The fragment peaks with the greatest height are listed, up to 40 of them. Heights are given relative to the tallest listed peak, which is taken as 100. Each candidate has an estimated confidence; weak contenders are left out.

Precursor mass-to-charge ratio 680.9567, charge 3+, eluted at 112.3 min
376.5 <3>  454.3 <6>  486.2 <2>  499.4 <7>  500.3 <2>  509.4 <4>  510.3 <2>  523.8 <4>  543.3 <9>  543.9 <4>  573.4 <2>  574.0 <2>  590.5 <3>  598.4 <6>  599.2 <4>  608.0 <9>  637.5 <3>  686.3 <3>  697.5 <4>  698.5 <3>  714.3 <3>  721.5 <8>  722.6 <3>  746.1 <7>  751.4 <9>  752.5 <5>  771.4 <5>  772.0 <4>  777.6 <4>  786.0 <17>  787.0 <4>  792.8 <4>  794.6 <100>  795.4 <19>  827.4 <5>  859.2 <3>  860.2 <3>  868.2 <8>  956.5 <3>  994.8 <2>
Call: C(pyrocam)YFPYLENGYNQNYGR
Match confidence: favoured
Other possibilities: none close
Precursor neutral mass: 2039.848 Da
Fragment matches:
794.6  y13(2+)
751.4  y6
543.3  y9(2+)
608.0  y10(2+)
746.1  y12(2+)
454.3  b3
752.5  y6 iso1
827.4  b6
509.4  y4
637.5  y5
714.3  b5
956.5  b7

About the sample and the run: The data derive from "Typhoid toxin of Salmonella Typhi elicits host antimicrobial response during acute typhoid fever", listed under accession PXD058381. Derived from Homo sapiens. Sample conditions: material: blood plasma, immunodepleted of 14 abundant proteins. Protein cleavage by trypsin. MS/MS on LTQ Orbitrap Elite, fragmentation by CID. Fragment masses are of low resolution, good to about 0.5 m/z.